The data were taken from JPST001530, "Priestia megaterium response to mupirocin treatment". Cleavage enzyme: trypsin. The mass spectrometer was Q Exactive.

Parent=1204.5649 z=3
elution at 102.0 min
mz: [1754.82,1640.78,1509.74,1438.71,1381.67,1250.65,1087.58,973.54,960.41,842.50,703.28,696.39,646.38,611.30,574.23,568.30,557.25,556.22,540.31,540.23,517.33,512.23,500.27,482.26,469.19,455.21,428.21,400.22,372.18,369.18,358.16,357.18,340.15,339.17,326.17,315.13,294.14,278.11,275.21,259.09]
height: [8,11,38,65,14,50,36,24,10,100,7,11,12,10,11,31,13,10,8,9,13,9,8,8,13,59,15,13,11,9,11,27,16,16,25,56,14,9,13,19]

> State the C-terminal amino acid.
Lysine (K).

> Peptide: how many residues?
Residues: 31.

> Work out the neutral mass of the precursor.
Taking the proton mass 1.00728 off the m/z and then multiplying by 3 gives 3610.673 Da.

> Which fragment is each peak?
275.21 is y2, 517.33 is y4, 646.38 is y5, 842.50 is y7, 973.54 is y8, 1087.58 is y9, 1250.65 is y10, 1381.67 is y11, 1438.71 is y12, 1509.74 is y13, 1640.78 is y14, 1754.82 is y15, 315.13 is b3, 428.21 is b4, 557.25 is b5, 540.23 is b5-17, 400.22 is a4, 259.09 is int EE, 278.11 is int YN, 326.17 is int PVE, 339.17 is int ENL-18, 340.15 is int EEV-18, 357.18 is int ENL, 358.16 is int EEV, 372.18 is int ELE, 455.21 is int PVEE, 500.27 is int EKEL, 568.30 is int PVEEI, 696.39 is int PVEEIK

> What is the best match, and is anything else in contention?
AENLEVSEEEVEKELENMAGMYNMPVEEIKK
Conf.: confident
Next best: n/a

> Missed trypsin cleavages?
Count: 2. Location: after K13 and K30.